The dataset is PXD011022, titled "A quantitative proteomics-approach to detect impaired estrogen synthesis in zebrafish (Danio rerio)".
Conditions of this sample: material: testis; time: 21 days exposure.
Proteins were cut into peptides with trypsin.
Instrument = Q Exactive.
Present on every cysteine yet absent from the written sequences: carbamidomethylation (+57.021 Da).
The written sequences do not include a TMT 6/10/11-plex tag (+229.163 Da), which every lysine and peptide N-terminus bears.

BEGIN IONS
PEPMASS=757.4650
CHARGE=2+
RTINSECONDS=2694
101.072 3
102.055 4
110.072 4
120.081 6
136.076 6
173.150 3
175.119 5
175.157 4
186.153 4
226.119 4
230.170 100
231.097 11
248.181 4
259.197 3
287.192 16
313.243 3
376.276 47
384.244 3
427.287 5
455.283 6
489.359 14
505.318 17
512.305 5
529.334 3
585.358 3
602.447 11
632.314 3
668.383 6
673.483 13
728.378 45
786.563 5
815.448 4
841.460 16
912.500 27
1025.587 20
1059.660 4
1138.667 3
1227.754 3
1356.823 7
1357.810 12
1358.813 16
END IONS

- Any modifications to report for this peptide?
  Modifications to report: none.

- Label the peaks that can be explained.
  y1 376.28
y2 489.36
y3 602.45
y4 673.48
y5 786.56
y8 1059.66
y10 1227.75
b1 287.19
b2 384.24
b3 455.28
b4 512.31
b6 728.38
b7 841.46
b8 912.50
b9 1025.59
b10 1138.67
a1 259.20
a3 427.29
int PAG 226.12
intact tag 230.17

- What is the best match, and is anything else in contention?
  * GPAGTDIALLK (confident)

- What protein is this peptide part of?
  Plasminogen (plg, F1Q890), residues 668 to 678.

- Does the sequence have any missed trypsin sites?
  None.

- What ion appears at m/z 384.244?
  m/z 384.244 is b2: the first 2 residues (GP), charge 1+.

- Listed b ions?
  b1, b2, b3, b4, b6, b7, b8, b9 and b10.